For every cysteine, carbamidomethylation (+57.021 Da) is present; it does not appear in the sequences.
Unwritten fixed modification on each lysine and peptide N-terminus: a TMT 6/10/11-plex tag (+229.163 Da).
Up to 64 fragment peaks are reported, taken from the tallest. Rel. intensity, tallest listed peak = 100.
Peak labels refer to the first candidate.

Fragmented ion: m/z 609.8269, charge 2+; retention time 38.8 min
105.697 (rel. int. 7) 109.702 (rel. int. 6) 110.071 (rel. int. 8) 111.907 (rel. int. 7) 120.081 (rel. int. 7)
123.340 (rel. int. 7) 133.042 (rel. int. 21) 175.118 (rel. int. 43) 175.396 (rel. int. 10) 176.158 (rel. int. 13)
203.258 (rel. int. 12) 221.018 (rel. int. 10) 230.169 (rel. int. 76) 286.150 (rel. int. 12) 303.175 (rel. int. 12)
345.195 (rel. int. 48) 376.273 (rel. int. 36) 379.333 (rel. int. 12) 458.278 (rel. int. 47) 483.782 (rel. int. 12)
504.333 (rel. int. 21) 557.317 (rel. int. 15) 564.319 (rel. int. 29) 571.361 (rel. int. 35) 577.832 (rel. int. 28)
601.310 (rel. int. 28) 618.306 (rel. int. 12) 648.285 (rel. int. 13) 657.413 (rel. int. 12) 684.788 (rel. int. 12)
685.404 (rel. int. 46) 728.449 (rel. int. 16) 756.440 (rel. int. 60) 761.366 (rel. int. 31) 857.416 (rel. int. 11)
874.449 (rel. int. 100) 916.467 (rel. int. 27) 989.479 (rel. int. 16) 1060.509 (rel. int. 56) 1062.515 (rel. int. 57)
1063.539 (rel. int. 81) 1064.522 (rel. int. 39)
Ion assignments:
133.04 imm C(cam)
175.12 y1
230.17 cleaved tag
286.15 y2-NH3
303.18 y2
345.20 b1
458.28 b2
571.36 b3
601.31 prec-NH3^2
648.29 y5
657.41 a4
685.40 b4
728.45 a5
756.44 b5
761.37 y6
857.42 y7-NH3
874.45 y7
916.47 b6
Candidate peptides: {"DLLNACQR": 0.99}
Explained intensity: 55%
Bond coverage: 7 of 7
From protein: PROP1-like PPR domain-containing protein (LRPPRC, A0ABI7XU63)
Position in protein: 1048-1055
Observed mass: 1217.639 Da
Order not fixed by the main ion series: none

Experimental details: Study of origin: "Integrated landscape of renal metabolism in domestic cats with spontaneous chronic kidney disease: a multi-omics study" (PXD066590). The biological source of the sample is Felis catus. Sample conditions: material: kidney cortex. Proteins were digested with trypsin. Instrument of acquisition: Orbitrap Fusion Lumos.